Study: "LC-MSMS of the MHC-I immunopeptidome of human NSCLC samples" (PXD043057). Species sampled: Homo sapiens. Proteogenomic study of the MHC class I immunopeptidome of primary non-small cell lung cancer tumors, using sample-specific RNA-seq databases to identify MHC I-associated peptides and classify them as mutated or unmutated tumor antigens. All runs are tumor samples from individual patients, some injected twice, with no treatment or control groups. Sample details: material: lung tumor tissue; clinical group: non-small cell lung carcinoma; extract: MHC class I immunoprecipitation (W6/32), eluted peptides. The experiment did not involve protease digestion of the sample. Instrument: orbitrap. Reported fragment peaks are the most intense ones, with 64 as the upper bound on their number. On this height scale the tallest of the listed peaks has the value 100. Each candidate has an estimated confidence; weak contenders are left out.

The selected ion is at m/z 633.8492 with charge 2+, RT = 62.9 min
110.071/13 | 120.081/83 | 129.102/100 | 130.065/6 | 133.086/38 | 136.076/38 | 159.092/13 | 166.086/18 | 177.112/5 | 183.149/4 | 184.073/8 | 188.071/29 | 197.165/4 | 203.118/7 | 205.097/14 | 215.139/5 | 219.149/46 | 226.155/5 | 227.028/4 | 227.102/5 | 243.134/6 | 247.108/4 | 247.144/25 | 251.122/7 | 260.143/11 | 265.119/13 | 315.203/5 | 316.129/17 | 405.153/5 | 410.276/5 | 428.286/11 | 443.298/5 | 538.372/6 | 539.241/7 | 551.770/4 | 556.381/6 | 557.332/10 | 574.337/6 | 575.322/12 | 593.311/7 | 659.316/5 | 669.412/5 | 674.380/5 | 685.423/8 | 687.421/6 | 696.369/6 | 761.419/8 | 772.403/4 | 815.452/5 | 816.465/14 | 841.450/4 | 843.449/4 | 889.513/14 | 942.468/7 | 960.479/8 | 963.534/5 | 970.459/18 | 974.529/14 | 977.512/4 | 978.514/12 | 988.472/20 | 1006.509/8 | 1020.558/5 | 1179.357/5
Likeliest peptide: VFMKSVKLEW [0.99]
Modifications: none
Elemental formula: C61H95N13O14S
Calculated monoisotopic mass: 1265.6842 Da
Error: -0.3 ppm
Bond coverage: 6 of 9
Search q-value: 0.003
Measured neutral mass: 1265.684 Da
Order taken from the database: V1-F2, K7-E9
Peak annotations:
120.081 → immonium F
159.092 → immonium W
205.097 → y1
219.149 → a2
247.144 → b2
315.203 → internal KSV
316.129 → y2-H2O
428.286 → internal SVKL
443.298 → internal KSVK
575.322 → y4
593.311 → b5
761.419 → y6
889.513 → y7
1020.558 → y8